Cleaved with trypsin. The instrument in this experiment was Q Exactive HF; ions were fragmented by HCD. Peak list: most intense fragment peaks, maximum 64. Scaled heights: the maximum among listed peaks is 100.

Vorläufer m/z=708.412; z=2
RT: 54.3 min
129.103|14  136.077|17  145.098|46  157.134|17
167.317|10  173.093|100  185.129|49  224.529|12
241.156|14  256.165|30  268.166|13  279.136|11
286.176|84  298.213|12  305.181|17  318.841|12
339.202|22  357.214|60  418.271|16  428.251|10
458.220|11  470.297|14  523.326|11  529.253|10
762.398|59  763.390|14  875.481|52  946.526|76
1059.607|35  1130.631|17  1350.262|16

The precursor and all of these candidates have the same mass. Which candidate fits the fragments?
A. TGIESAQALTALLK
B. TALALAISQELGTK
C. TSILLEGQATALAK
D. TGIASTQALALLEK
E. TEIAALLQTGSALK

TALALAISQELGTK, option B. b and y ions with a match: 0 for A, 11 for B, 0 for C, 0 for D and 1 for E.

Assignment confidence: secure, 99%
Fragment ions: 305.181 y3+, 418.271 y4+, 762.398 y7+, 875.481 y8+, 946.526 y9+, 1059.607 y10+, 1130.631 y11+, 173.093 b2+, 286.176 b3+, 357.214 b4+, 470.297 b5+, 129.103 y1-H2O+, 268.166 b3-H2O+, 339.202 b4-H2O+, 523.326 b6-H2O+, 145.098 a2+, 157.134 internal AL-CO, 185.129 internal AL, 256.165 internal ALA, 298.213 internal LAL